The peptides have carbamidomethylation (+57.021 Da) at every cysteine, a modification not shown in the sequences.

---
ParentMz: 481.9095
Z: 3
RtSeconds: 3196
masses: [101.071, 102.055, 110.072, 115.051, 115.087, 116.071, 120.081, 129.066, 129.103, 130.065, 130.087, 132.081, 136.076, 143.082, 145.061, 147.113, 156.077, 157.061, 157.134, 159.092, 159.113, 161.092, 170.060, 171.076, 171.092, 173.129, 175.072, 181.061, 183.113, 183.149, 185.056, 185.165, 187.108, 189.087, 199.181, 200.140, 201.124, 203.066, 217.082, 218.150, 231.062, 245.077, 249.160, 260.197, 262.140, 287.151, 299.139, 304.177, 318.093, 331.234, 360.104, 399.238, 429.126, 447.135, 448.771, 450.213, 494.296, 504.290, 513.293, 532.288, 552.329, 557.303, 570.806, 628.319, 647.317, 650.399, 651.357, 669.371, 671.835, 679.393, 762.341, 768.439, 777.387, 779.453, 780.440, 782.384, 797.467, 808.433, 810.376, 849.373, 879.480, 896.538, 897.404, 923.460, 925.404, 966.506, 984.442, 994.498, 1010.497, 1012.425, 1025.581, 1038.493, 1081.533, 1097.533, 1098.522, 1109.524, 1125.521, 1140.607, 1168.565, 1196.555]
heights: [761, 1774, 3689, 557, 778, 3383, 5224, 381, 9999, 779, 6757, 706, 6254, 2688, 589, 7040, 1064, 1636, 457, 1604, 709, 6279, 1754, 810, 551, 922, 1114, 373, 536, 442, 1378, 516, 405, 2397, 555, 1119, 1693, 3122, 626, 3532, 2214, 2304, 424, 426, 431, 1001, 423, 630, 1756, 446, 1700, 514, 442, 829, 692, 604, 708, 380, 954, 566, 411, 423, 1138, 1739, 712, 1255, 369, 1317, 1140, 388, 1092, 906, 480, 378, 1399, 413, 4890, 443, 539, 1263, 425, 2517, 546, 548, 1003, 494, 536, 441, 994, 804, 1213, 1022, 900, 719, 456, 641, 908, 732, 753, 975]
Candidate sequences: {"TSDDEVFRYLAK": "almost certain, 99%"}
Modified residues: none
Matched intensity: 64%
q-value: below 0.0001
Species: Mus musculus
Precursor neutral mass: 1442.707 Da
Fragment assignments: 147.11 y1, 218.15 y2, 331.23 y3, 494.30 y4, 650.40 y5, 797.47 y6, 399.24 y6^2, 896.54 y7, 448.77 y7^2, 1025.58 y8, 513.29 y8^2, 1140.61 y9, 570.81 y9^2, 628.32 y10^2, 671.84 y11^2, 189.09 b2, 129.10 y1-18, 130.09 y1-17, 200.14 y2-18, 201.12 y2-17, 780.44 y6-17, 504.29 y8-18^2, 171.08 b2-18, 161.09 a2, 175.07 int SD-28, 185.06 int SD-18, 203.07 int SD, 217.08 int DE-28, 231.06 int DD, 245.08 int DE, 304.18 int FR, 318.09 int SDD, 360.10 int DDE, 447.14 int SDDE, 532.29 int EVFR, 102.06 imm. E, 120.08 imm. F, 136.08 imm. Y

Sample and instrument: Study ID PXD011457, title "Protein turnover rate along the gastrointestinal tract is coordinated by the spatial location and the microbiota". Taxon: Mus musculus. Recorded for this sample: fraction: SAX fraction pH 3. The peptides come from proteins digested with trypsin. Fragmentation was done with HCD.